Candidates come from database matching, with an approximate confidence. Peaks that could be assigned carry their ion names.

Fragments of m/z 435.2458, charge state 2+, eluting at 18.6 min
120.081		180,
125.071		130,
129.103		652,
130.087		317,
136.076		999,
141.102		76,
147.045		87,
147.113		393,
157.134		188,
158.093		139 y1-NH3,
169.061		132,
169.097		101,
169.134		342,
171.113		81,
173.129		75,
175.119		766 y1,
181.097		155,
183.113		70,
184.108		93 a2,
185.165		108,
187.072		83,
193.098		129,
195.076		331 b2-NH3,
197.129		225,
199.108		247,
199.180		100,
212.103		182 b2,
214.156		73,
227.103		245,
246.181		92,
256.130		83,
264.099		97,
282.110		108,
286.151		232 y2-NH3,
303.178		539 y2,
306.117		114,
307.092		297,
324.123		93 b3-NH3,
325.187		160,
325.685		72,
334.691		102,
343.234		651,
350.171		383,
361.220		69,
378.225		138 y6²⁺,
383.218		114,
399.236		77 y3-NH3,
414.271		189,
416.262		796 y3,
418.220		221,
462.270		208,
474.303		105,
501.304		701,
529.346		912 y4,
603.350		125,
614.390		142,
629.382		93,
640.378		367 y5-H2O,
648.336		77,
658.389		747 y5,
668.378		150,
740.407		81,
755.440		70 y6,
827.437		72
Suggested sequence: NPEIIQR (prob. 99%)
Mods: none | Formula: C37H64N12O12 | Theoretical neutral mass: 868.4767 Da | Explained intensity: 36% | Bond coverage: 6 of 6 | Residues whose order the peaks leave open: none

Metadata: Cell pellets lysed by bead beating in TEAB/NaDOC/B-PER, TCA precipitation, reduction, alkylation, trypsin digestion, HLB SPE; nanoLC C18 (EASY-nLC 1200) with Q Exactive Plus Orbitrap, DDA top 10, label-free quantification. Recorded for this sample: organism: Clostridium kluyveri-dominated enrichment culture; material: cell pellet; medium: mineral medium. Protease for the digest: trypsin. The fragmentation method was HCD.